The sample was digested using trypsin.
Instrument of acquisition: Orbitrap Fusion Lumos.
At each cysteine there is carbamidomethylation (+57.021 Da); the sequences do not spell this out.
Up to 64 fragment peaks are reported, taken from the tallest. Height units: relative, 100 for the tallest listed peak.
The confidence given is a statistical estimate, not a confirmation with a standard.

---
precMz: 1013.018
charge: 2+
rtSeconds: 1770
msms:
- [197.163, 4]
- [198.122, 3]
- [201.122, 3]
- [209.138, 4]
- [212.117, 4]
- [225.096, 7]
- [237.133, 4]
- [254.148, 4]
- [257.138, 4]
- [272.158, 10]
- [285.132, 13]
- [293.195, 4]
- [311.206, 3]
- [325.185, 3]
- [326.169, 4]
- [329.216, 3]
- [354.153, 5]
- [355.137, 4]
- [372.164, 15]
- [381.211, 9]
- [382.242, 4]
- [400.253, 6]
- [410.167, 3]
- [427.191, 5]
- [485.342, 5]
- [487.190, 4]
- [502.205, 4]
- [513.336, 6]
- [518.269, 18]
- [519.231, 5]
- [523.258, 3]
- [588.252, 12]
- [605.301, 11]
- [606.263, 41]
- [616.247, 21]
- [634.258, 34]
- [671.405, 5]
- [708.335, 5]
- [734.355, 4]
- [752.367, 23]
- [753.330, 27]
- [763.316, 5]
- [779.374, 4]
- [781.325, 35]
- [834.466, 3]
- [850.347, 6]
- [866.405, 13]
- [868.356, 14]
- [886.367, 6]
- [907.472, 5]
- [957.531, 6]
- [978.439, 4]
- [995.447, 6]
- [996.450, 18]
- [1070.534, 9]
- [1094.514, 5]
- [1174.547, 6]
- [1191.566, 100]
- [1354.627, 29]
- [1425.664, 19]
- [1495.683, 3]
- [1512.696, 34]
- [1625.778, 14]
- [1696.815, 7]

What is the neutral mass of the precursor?
M = (m/z − 1.00728) × 2 = 2024.021 Da.

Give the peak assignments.
y5 523.26, y7 708.34, y8 779.37, y9 866.41, y10 995.45, y11 1094.51, y12 1191.57, y13 1354.63, y14 1425.66, y15 1512.70, y16 1625.78, y17 1696.82, b3 329.22, b4 400.25, b5 513.34, b7 671.41, b8 834.47, y12-NH3 1174.55, y15-NH3 1495.68, b2-H2O 198.12, b3-H2O 311.21, b4-H2O 382.24, a5 485.34, SL internal 201.12, SLA-H2O internal 254.15, SLA internal 272.16, PVE internal 326.17

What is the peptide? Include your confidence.
* KSLALSAYPVESAGQGAYGR (99%)

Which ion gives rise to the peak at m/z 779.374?
m/z: 779.374 | Ion: y8 | Description: the last 8 residues (AGQGAYGR), charge 1+

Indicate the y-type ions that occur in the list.
y5, y7, y8, y9, y10, y11, y12, y13, y14, y15, y16 and y17.